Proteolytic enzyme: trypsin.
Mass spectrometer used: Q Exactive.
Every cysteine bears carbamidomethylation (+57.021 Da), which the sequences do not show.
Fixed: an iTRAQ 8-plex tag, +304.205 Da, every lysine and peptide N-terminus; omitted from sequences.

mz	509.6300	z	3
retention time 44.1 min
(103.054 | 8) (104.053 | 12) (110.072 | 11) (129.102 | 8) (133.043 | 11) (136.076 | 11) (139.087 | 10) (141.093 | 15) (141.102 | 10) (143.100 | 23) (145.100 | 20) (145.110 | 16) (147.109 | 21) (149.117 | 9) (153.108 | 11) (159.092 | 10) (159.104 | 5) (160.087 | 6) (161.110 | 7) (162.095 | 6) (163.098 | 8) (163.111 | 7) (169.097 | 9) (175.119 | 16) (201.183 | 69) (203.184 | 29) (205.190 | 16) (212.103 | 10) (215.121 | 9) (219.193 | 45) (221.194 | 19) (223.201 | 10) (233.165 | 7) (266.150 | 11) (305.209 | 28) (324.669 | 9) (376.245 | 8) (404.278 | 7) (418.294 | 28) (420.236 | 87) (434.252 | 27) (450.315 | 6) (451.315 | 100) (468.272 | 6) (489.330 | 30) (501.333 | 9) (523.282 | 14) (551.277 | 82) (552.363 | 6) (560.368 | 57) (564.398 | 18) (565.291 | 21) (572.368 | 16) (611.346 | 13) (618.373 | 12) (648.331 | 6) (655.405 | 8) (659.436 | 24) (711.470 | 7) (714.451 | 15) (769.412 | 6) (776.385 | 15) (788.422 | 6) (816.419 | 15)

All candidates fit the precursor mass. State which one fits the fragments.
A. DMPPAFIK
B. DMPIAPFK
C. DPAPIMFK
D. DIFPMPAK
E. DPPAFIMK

Select A (DMPPAFIK). The matched b and y ions number 7 for A, 4 for B, 2 for C, 2 for D and 2 for E.

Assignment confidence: almost certain
Explained peaks: [(451.315, "y1 +K"), (564.398, "y2 +I"), (711.470, "y3 +F"), (420.236, "b1 +D"), (551.277, "b2 +M"), (648.331, "b3 +P"), (816.419, "b5 +PA"), (523.282, "a2"), (788.422, "a5"), (266.150, "PPA internal"), (104.053, "M immonium"), (305.209, "whole tag")]